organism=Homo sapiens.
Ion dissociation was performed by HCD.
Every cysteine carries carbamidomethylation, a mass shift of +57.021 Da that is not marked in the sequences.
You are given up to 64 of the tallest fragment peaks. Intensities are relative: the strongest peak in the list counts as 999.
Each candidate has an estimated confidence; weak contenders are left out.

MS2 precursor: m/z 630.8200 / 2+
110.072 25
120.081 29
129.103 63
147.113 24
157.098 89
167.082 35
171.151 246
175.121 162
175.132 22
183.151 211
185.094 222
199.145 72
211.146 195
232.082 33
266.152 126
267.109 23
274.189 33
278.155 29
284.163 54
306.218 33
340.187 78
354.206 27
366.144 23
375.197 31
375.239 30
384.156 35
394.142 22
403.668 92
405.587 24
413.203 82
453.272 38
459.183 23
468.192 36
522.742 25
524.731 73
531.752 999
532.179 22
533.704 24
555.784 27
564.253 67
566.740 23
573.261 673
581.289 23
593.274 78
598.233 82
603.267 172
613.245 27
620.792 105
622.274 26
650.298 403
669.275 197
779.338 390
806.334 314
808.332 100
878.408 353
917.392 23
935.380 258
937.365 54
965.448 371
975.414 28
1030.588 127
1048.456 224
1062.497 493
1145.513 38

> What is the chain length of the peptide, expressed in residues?
Residue count: 12.

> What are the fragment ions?
y1 = 175.121; y3 = 375.197; y5 = 593.274; y6 = 650.298; y7 = 779.338; y8 = 878.408; y9 = 965.448; y10 = 1062.497; y10 2+ = 531.752; y11 2+ = 581.289; b2 = 199.145; y10-H2O 2+ = 522.742; a2 = 171.151; internal PS-CO = 157.098; internal PS-H2O = 167.082; internal PS = 185.094; internal VPS-H2O = 266.152; internal VPS = 284.163; internal PSVE = 413.203

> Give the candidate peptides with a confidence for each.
{"VVPSVEGSMAER": "99%"}

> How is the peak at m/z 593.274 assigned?
m/z 593.274: y5, the last 5 residues (SMAER), charge 1+.